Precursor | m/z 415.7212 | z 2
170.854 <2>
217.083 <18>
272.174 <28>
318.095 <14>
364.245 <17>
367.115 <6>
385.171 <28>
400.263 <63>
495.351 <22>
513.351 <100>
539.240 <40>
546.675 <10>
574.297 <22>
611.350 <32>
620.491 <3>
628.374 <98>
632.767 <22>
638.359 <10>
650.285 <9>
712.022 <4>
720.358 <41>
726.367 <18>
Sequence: SDDLKPR
Certainty: confident, 99%
Elemental formula: C34H59N11O13
Mass error: -1.8 ppm
Matched intensity: 58%
Bonds covered: 4 of 6
From protein: Uncharacterized protein (SAMN05444388_10959, A0A1M6P4B0)
Position in protein: 2-8
Neutral mass: 829.428 Da
Stretches of unproven order: S1-D2, P6-R7
Identified fragments:
513.351	y4+
628.374	y5+
400.263	y3+
611.350	y5-NH3+
272.174	y2+
726.367	y6-NH3+
318.095	b3+

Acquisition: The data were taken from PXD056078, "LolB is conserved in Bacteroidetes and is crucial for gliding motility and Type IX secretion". The material is from Flavobacterium johnsoniae. Protease used: trypsin. Tandem mass spectra were obtained on timsTOF Pro.